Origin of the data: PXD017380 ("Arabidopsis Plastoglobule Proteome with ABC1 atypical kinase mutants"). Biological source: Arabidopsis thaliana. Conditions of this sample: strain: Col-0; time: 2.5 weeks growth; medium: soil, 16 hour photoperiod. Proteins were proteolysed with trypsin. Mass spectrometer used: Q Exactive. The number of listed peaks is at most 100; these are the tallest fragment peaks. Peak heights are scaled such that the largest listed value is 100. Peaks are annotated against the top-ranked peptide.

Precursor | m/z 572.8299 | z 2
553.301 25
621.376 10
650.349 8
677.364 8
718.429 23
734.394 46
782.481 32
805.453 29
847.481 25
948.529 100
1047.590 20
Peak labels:
948.53: y(8)
734.39: y(6)
847.48: y(7)
1047.59: y(9)
677.36: y(5)
Sequences that fit:
* PVTLGQVFQR	high
Modified residues: none; Elemental formula: C52H85N15O14; Calculated monoisotopic mass: 1143.6400 Da; Matched intensity: 61%; Backbone bonds with an ion: 5 of 9; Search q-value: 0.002; Precursor neutral mass: 1143.645 Da; Peptide ends: one end was not made by the enzyme; Order not fixed by the main ion series: Q6-R10